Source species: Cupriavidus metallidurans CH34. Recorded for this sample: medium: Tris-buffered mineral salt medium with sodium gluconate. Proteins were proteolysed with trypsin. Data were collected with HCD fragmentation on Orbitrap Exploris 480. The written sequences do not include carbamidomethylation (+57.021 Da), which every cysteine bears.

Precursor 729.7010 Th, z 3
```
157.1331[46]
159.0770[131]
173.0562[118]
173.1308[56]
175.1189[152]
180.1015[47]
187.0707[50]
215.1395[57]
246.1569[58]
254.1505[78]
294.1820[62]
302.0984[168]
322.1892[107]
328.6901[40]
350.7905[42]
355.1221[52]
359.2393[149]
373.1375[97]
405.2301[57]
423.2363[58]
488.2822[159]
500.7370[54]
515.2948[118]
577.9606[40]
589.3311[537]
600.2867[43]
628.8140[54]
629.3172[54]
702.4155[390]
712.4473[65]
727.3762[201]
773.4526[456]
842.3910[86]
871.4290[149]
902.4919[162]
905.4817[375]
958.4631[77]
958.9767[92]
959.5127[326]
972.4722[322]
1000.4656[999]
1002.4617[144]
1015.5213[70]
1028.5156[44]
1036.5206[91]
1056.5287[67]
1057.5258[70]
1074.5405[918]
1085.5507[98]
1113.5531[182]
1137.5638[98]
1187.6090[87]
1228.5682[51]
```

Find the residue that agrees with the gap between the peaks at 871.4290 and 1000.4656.
Observed 129.0366, residue mass 129.0426, matched to glutamate (E).

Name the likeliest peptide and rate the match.
ASLSRPDGSEIN(deam)GEALTELAR 99%

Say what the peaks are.
1000.4656 (b10), 1074.5405 (y10), 589.3311 (y5), 773.4526 (y7), 702.4155 (y6), 959.5127 (y9), 972.4722 (a10), 727.3762 (b7), 1113.5531 (b11), 302.0984 (int. N(deam)GE), 902.4919 (y8), 488.2822 (y4), 175.1189 (y1), 871.4290 (b9), 359.2393 (y3), 159.0770 (b2), 515.2948 (b5), 173.0562 (int. DG), 1085.5507 (a11), 373.1375 (int. N(deam)GEA), 1187.6090 (y11), 254.1505 (b3-H2O), 958.4631 (y18 2+), 1057.5258 (y10-NH3), 1056.5287 (y10-H2O), 246.1569 (y2), 215.1395 (int. LT), 500.7370 (b10 2+), 1228.5682 (b12), 187.0707 (int. GE)

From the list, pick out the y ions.
y1, y2, y3, y4, y5, y6, y7, y8, y9, y10, y11 and y18.

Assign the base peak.
The signal at m/z 1000.4656 is annotated b10: the first 10 residues (ASLSRPDGSE), charge 1+.